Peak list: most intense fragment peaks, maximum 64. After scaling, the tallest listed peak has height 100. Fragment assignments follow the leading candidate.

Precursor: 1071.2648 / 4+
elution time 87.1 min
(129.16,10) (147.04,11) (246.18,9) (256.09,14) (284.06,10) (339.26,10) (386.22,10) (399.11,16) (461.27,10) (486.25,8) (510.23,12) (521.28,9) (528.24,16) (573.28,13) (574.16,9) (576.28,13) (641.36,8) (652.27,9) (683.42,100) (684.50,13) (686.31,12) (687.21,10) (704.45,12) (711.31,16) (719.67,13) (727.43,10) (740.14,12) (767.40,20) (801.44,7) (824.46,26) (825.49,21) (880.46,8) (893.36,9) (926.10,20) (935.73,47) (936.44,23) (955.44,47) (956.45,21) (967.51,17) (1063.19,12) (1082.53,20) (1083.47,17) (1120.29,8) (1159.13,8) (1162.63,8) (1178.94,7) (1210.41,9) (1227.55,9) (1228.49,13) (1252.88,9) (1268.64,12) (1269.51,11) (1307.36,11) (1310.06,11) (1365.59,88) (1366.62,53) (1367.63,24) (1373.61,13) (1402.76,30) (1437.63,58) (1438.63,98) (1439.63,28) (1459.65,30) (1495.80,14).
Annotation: 147.04 y1 | 246.18 y2 | 510.23 y4 | 652.27 y6 | 767.40 y7 | 880.46 y8 | 967.51 y9 | 1082.53 y10 | 1268.64 y11 | 1365.59 y12 | 740.14 y13^2 | 386.22 b4 | 711.31 b7 | 824.46 b8 | 955.44 b9 | 727.43 b14^2 | 1310.06 b24^2 | 1402.76 b26^2 | 935.73 b26^3 | 1459.65 b27^2 | 129.16 y1-18 | 1178.94 b22-18^2 | 683.42 y12^2 or a7 | 956.45 b9 M+1 | 1083.47 y10 M+1 | 1269.51 y11 M+1 | 1366.62 y12 M+1
Best candidate: KGVTPDIIMPTGNEETETGEKFEDNALPWDSIDAATYVK 0.99
PTMs: none
Elemental formula: C188H289N45O67S
Calculated monoisotopic mass: 4281.0311 Da
Precursor mass error: -0.2 ppm
Share of listed intensity explained: 53%
Bonds covered: 17 of 38
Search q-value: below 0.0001
Residues whose order the peaks leave open: K1-T4, P5-I7, P10-E14, E15-D24, N25-A26, T36-Y37

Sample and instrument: Protein digestion was performed with trypsin. Fragment spectra were generated by HCD and measured on Orbitrap Fusion. Fragment tolerance: 0.5 m/z.